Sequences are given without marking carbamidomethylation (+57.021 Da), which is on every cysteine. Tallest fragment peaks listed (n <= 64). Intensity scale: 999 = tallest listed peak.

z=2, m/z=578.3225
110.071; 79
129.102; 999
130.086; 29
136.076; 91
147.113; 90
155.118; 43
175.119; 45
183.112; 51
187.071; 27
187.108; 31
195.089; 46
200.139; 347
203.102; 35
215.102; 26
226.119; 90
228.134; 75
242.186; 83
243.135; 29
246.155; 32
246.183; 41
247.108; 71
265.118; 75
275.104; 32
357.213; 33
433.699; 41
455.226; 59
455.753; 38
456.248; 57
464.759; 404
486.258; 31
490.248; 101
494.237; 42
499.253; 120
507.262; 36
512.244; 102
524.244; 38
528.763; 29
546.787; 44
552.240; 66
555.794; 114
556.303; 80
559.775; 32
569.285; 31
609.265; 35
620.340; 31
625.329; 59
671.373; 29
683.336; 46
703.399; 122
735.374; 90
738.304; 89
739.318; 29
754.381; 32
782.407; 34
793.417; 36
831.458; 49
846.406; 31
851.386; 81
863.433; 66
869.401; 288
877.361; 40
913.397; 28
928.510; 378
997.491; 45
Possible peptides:
- NLPQTVQEVK, probability 0.99
PTMs: none
Molecular formula: C50H86N14O17
Monoisotopic mass: 1154.6295 Da
Error: +0.8 ppm
Explained intensity: 49%
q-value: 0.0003
Neutral mass: 1154.630 Da
Residues the ladder does not order: N1-L2, T5-E8
Ions assigned:
129.102: y1-H2O
464.759: y8^2
928.510: y8
200.139: a2
703.399: y6
147.113: y1
228.134: b2
456.248: y8-NH3^2
831.458: y7
683.336: PQTVQE internal
246.183: y2
455.753: y8-H2O^2
357.213: y3-H2O
486.258: y4-NH3
130.086: y1-NH3

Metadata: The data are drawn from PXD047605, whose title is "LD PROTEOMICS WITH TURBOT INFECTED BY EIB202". Species of origin: Scophthalmus maximus. The sample: material: liver lipid droplets; time: 48 hours post-injection; treatment: PBS injection (control). Digestion: trypsin. Instrument: Q Exactive HF (fragmentation by HCD).